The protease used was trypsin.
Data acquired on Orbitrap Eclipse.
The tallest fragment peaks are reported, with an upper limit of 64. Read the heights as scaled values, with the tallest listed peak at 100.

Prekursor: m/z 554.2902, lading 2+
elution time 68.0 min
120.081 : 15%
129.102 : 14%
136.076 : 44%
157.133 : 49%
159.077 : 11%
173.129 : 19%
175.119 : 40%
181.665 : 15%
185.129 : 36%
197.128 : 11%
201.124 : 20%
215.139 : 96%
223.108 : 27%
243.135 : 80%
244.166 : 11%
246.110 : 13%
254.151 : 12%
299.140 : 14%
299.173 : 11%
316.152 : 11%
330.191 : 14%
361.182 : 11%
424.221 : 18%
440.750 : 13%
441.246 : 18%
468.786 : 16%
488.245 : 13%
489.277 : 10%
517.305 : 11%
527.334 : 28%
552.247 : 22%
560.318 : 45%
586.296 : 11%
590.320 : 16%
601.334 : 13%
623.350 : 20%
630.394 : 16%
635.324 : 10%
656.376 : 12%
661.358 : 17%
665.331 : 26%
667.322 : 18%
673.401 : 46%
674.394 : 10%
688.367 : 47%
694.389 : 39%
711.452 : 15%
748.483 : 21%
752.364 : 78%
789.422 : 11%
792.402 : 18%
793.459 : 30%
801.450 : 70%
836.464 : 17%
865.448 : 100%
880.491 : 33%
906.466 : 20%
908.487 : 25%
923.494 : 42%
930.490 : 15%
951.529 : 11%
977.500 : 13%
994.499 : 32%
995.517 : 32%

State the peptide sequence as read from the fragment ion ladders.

The precursor ion at m/z 554.2902 carries charge 2+, so its neutral mass is 1106.566 Da.

y series read C-terminus first; origin at water plus a proton (19.018):
y1 175.119: +156.101 = R
y 552.247: +377.128 = a stretch that the mass alone does not identify
y 665.331: +113.084 = L/I
y 752.364: +87.033 = S
y 865.448: +113.084 = L/I
y 994.499: +129.051 = E
Whole peptide (MH+) minus the last y ion: 113.07 = L/I

Result: LELSL[377.128]R, incomplete where a mass is shown. Leu and Ile weigh the same, so both are written L.

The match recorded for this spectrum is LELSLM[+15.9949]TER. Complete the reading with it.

M[+15.9949]TE weighs 377.126, for the gap of 377.128.
Whole peptide: calculated 1106.564 Da, measured 1106.566.

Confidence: almost certain
Marked peaks: [(175.12, "y1"), (215.14, "a2"), (243.14, "b2"), (424.22, "y7-H2O²⁺"), (488.25, "y4-CH4SO"), (552.25, "y4"), (601.33, "y5-CH4SO"), (665.33, "y5"), (688.37, "y6-CH4SO"), (752.36, "y6"), (801.45, "y7-CH4SO"), (865.45, "y7"), (930.49, "y8-CH4SO"), (994.50, "y8")]